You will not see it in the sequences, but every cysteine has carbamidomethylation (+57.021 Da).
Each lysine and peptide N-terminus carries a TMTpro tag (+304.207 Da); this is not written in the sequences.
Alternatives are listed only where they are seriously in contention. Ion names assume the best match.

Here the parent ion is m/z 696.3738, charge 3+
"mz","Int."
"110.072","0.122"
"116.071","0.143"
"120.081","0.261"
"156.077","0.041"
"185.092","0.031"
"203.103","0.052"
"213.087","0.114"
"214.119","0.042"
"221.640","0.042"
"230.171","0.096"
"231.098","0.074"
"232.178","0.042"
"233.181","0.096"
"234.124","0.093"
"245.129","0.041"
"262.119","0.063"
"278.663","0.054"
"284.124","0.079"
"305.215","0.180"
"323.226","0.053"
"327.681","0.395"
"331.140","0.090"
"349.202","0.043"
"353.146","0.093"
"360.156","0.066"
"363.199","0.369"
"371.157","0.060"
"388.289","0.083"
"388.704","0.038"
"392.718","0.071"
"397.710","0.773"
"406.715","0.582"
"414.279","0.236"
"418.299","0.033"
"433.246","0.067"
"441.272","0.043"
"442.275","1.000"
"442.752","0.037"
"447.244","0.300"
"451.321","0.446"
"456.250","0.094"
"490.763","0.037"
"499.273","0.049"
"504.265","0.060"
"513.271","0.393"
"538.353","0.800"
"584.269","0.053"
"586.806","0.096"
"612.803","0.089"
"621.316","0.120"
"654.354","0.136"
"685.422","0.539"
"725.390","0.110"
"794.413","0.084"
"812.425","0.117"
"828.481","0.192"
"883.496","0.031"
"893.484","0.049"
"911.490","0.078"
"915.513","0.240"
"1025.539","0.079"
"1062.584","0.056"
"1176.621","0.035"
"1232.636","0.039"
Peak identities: {"y1": 451.32, "y2": 538.35, "y3": 685.42, "y4": 828.48, "y5": 915.51, "y6": 1062.58, "y7": 1176.62, "b1": 442.28, "b1^2": 221.64, "b3": 654.35, "b3^2": 327.68, "b4": 725.39, "b4^2": 363.20, "b5": 812.43, "b5^2": 406.72, "b6": 911.49, "b6^2": 456.25, "b7": 1025.54, "b7^2": 513.27, "b8^2": 586.81, "b5-18": 794.41, "b5-18^2": 397.71, "b6-18": 893.48, "b6-18^2": 447.24, "b7-18^2": 504.27, "b9-18^2": 621.32, "a1": 414.28, "a6": 883.50, "int PD-28": 185.09, "int SE[Methyl]-28": 203.10, "int PD": 213.09, "int VN": 214.12, "int SE[Methyl]": 231.10, "int NF-28": 234.12, "int NF": 262.12, "int PDA": 284.12, "int PDAS": 371.16, "int PDASVN": 584.27, "imm. H": 110.07, "imm. F": 120.08, "cleaved tag": 305.22}
Suggested sequence: HPDASVNFSE[Methyl]FSK
ID confidence: highly likely
Modified residues: methylation on E10; Molecular formula: C82[13C]14H145N19[15N]4O28; Theoretical neutral mass: 2086.0980 Da; Mass error: +0.7 ppm; Backbone bonds with an ion: 11 of 12; Source protein: High mobility group protein B1 (HMGB1, P09429); Stretches of unproven order: P2-D3

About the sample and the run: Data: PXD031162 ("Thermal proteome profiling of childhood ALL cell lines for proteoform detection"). Species sampled: Homo sapiens. Recorded for this sample: material: cells; health: childhood B cell precursor acute lymphoblastic leukemia; extract: soluble protein after heat treatment; fraction: 55. Cleaved with trypsin. For these measurements the instrument was Q Exactive HF and fragmentation was done by HCD.